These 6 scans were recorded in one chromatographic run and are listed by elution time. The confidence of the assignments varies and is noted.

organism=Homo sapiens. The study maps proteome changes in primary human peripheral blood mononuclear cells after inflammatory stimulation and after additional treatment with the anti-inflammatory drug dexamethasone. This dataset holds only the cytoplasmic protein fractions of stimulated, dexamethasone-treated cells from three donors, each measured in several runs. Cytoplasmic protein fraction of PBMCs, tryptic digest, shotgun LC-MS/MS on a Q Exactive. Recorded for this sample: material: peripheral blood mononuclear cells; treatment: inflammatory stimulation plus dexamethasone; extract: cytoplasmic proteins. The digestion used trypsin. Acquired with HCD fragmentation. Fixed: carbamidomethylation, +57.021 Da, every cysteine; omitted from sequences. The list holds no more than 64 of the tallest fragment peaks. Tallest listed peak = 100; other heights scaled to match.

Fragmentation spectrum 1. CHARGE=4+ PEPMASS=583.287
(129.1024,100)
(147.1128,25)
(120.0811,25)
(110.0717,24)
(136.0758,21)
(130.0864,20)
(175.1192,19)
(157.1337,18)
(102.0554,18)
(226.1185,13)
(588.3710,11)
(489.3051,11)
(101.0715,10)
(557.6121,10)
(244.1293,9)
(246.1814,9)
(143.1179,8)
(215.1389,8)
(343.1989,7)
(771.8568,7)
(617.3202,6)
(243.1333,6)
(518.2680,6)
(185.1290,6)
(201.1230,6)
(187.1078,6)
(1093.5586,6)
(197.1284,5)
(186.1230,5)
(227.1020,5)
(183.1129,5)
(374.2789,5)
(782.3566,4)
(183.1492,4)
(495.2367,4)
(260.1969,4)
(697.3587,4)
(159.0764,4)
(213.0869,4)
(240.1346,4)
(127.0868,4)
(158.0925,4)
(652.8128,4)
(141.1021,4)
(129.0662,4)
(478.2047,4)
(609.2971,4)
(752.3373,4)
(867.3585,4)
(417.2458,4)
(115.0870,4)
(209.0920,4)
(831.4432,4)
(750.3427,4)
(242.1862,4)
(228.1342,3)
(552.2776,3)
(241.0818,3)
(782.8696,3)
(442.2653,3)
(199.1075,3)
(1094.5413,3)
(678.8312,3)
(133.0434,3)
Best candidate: KN[+0.9840]NHQEDKIEFDNEVDKVK
Confidence in the match: strong
Other candidates: KNN[+0.9840]HQEDKIEFDNEVDKVK (very weak)
Protein match: Receptor-type tyrosine-protein phosphatase C (PTPRC, P08575)
Organism: Homo sapiens
Measured neutral mass: 2329.119 Da
Marked peaks (best match): y1 (147.1128) | y2 (246.1814) | y3 (374.2789) | y4 (489.3051) | y5 (588.3710) | y9 (1093.5586) | b2 (244.1293) | b4 (495.2367) | b6 (752.3373) | b7 (867.3585) | b12(2+) (750.3427) | y1-H2O (129.1024) | y1-NH3 (130.0864) | b2-H2O (226.1185) | b2-NH3 (227.1020) | b4-NH3 (478.2047) | internal VDK (343.1989) | internal VDKV (442.2653) | imm Q (101.0715) | imm E (102.0554) | imm H (110.0717) | imm F (120.0811)

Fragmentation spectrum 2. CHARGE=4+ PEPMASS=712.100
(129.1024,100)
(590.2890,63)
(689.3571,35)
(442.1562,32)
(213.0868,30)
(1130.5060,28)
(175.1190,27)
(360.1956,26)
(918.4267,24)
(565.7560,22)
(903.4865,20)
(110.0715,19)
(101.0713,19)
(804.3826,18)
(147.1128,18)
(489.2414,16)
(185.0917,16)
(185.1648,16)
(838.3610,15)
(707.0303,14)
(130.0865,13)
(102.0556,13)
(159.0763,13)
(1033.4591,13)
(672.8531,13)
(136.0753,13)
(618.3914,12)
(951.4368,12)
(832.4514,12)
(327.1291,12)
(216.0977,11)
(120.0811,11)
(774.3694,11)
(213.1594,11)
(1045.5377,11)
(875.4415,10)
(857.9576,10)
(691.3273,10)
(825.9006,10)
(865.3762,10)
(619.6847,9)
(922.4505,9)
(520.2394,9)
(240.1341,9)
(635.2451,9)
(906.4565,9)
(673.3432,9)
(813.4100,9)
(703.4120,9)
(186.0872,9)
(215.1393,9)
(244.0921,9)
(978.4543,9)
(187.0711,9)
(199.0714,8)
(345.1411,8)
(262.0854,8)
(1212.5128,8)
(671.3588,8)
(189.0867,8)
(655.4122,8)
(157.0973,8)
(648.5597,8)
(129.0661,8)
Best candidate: KKEGVILTN[+0.9840]ESAASTGQPDNDVTEGQR
Confidence in the match: weak
Other candidates: KKEGVILTNESAASTGQ[+0.9840]PDNDVTEGQR (very weak); KKEGVILTNESAASTGQPDNDVTEGQR picked at isotope +1 (very weak)
Protein match: RNA cytosine C(5)-methyltransferase NSUN2 (NSUN2, Q08J23)
Organism: Homo sapiens
Measured neutral mass: 2844.371 Da
Marked peaks (best match): y1 (175.1190) | y3 (360.1956) | y4 (489.2414) | y5 (590.2890) | y6 (689.3571) | y7 (804.3826) | y8 (918.4267) | y9 (1033.4591) | y10 (1130.5060) | y10(2+) (565.7560) | b2(2+) (129.1024) | b6 (655.4122) | internal PDN (327.1291) | internal PDND (442.1562) | imm Q (101.0713) | imm E (102.0556)

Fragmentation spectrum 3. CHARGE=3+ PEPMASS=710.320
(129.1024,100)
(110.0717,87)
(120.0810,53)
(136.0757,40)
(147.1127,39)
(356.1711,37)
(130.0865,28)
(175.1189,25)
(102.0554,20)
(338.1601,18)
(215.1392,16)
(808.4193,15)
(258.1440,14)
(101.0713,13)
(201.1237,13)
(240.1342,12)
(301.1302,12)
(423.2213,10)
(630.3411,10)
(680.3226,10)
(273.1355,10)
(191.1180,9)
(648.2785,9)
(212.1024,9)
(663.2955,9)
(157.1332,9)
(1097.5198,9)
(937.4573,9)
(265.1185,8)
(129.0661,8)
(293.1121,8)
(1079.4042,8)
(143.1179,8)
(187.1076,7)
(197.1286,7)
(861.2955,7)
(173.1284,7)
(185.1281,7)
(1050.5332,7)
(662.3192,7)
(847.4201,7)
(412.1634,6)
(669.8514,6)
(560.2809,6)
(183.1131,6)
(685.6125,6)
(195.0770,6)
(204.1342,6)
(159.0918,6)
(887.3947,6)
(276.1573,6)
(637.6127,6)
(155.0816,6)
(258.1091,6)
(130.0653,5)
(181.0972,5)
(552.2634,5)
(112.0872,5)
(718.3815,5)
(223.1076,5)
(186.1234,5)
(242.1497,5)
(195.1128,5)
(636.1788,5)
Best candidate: AFHYESNN[+0.9840]DLEKQEFEK
Confidence in the match: weak
Other candidates: AFHYESN[+0.9840]NDLEKQEFEK (weak)
Protein match: Rho GTPase-activating protein 45 (ARHGAP45, Q92619)
Organism: Homo sapiens
Measured neutral mass: 2127.938 Da
Marked peaks (best match): y1 (147.1127) | y2 (276.1573) | y3 (423.2213) | y4 (552.2634) | y5 (680.3226) | y6 (808.4193) | y7 (937.4573) | y8 (1050.5332) | y14(2+) (887.3947) | y15(3+) (637.6127) | b3 (356.1711) | b5 (648.2785) | b9 (1079.4042) | y1-H2O (129.1024) | y1-NH3 (130.0865) | y2-H2O (258.1440) | y5-H2O (662.3192) | y5-NH3 (663.2955) | b3-H2O (338.1601) | a2 (191.1180) | internal QE (258.1091) | internal YE-CO (265.1185) | internal HY-CO (273.1355) | internal YE (293.1121) | internal HY (301.1302) | imm Q (101.0713) | imm E (102.0554) | imm H (110.0717) | imm F (120.0810) | imm Y (136.0757)

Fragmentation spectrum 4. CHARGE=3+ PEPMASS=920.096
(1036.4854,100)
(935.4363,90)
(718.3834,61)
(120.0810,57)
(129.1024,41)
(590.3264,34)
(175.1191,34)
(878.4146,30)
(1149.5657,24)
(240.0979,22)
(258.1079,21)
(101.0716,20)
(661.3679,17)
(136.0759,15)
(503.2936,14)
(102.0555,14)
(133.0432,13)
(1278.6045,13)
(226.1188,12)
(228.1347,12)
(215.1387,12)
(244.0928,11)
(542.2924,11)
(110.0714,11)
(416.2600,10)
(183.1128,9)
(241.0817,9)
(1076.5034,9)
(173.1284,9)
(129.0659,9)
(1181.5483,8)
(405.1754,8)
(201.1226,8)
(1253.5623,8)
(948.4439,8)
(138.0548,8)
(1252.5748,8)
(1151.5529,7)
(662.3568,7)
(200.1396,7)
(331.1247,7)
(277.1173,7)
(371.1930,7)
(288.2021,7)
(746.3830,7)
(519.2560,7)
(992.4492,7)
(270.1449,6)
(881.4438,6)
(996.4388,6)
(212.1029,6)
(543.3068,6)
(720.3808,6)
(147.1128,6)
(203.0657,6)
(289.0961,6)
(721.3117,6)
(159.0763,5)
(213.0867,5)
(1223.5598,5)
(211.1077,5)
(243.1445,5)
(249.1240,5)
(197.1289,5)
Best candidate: LNKGEGFSDQFEQEITGCGASSGALR
Confidence in the match: very strong
Protein match: DENN domain-containing protein 1C (DENND1C, Q8IV53)
Organism: Homo sapiens
Measured neutral mass: 2757.266 Da
Marked peaks: y1 (175.1191) | y2 (288.2021) | y4 (416.2600) | y5 (503.2936) | y6 (590.3264) | y7 (661.3679) | y8 (718.3834) | y9 (878.4146) | y10 (935.4363) | y11 (1036.4854) | y12 (1149.5657) | y13 (1278.6045) | b2 (228.1347) | b5 (542.2924) | b7 (746.3830) | b9 (948.4439) | b10 (1076.5034) | b11 (1223.5598) | y5-H2O(2+) (243.1445) | b2-NH3 (211.1077) | a2 (200.1396) | internal GA (129.0659) | internal TG (159.0763) | internal IT-H2O (197.1289) | internal SD (203.0657) | internal IT (215.1387) | internal EQ-H2O (240.0979) | internal DQ (244.0928) | internal FE-CO (249.1240) | internal EQ (258.1079) | internal FE (277.1173) | internal CGA (289.0961) | internal SDQ (331.1247) | internal QEI (371.1930) | internal QFE (405.1754) | imm Q (101.0716) | imm E (102.0555) | imm F (120.0810) | imm C(cam) (133.0432)

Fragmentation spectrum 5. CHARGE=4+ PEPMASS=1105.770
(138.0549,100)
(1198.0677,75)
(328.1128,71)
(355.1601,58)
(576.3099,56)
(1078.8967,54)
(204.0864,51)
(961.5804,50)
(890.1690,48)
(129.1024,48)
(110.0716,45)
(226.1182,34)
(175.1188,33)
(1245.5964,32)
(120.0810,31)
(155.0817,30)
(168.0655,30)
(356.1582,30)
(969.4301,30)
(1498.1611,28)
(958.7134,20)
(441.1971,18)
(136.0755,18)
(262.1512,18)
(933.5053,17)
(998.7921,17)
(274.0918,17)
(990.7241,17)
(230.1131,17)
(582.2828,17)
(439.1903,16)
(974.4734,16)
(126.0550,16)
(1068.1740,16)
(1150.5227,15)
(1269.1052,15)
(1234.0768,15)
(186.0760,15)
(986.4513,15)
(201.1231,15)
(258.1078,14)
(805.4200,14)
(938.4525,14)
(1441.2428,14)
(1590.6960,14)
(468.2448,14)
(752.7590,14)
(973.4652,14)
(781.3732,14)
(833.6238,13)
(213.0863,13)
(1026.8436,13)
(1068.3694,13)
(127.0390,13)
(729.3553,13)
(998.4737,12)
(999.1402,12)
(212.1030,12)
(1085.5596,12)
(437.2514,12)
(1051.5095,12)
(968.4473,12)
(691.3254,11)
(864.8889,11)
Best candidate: QEPQEINFPDDLPGSNTAAPVQETLHGCQPVTQEDGKESR picked at isotope +1
Confidence in the match: strong
Protein match: Tumor necrosis factor receptor superfamily member 5 (CD40, P25942)
Organism: Homo sapiens
Measured neutral mass: 4419.051 Da (M+1 peak)
Marked peaks: y1 (175.1188) | y2 (262.1512) | y5 (576.3099) | y11 (1245.5964) | y14 (1590.6960) | y21(2+) (1198.0677) | y23(2+) (1269.1052) | y28(3+) (998.4737) | b2 (258.1078) | b3 (355.1601) | b8 (986.4513) | b8-H2O (968.4473) | b8-NH3 (969.4301) | a2 (230.1131) | internal PDD (328.1128) | internal PGSN (356.1582) | internal PDDL (441.1971) | internal PQEI (468.2448) | internal PQEIN (582.2828) | internal PQEINF (729.3553) | imm H (110.0716) | imm F (120.0810)

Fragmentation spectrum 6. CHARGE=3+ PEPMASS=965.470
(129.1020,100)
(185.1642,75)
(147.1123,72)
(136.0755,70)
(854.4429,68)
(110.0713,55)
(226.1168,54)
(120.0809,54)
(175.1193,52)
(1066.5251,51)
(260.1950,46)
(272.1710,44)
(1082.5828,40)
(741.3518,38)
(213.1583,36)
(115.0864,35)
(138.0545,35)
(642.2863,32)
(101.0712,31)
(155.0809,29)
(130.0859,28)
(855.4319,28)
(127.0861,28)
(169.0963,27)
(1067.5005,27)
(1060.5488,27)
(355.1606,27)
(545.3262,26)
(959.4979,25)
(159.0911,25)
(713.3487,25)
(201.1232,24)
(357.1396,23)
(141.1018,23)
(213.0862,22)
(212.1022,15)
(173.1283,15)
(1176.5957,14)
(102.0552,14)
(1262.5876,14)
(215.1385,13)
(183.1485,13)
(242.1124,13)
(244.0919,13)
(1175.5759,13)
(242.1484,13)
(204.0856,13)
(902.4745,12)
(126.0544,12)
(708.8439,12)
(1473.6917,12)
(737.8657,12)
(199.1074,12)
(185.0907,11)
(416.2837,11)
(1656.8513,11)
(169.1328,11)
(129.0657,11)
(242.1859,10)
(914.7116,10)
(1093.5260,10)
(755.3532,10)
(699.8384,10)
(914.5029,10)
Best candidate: VLEFDHLPDPQEGPGSDTGTQQEGVLK picked at isotope +1
Confidence in the match: strong
Protein match: Protein phosphatase Slingshot homolog 2 (SSH2, Q76I76)
Organism: Homo sapiens
Measured neutral mass: 2893.388 Da (M+1 peak)
Marked peaks: y1 (147.1123) | y2 (260.1950) | y4 (416.2837) | y5 (545.3262) | y8 (902.4745) | y9 (959.4979) | y10 (1060.5488) | y11 (1175.5759) | y14(2+) (708.8439) | y15 (1473.6917) | b2 (213.1583) | b6 (741.3518) | b7 (854.4429) | b9 (1066.5251) | y1-H2O (129.1020) | y1-NH3 (130.0859) | y2-H2O (242.1859) | y14-H2O(2+) (699.8384) | a2 (185.1642) | internal GPG (212.1022) | internal PGS (242.1124) | internal PQE (355.1606) | internal PGSD (357.1396) | imm Q (101.0712) | imm E (102.0552) | imm H (110.0713) | imm F (120.0809)